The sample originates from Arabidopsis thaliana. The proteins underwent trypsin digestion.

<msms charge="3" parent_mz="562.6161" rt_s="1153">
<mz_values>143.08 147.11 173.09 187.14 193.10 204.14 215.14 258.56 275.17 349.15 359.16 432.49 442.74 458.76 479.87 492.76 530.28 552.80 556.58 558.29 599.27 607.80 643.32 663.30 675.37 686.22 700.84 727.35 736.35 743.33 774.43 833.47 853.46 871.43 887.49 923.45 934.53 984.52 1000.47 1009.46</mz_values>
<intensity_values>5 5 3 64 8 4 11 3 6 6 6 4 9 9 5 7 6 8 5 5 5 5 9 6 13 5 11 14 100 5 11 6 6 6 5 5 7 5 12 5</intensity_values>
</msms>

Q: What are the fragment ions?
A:
147.11 y(1) +K
204.14 y(2) +G
275.17 y(3) +A
743.33 y(7)
871.43 y(8) +K
1000.47 y(9) +E
607.80 y(11) 2+ +TI
643.32 y(12) 2+ +A
700.84 y(13) 2+ +D
736.35 y(14) 2+ +A
215.14 b(2) +TI
727.35 y(14)-H2O 2+
187.14 a(2)
173.09 int(AT)
359.16 int(ADAT)

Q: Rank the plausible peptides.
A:
1. TIADATIEKDESHAGK	0.99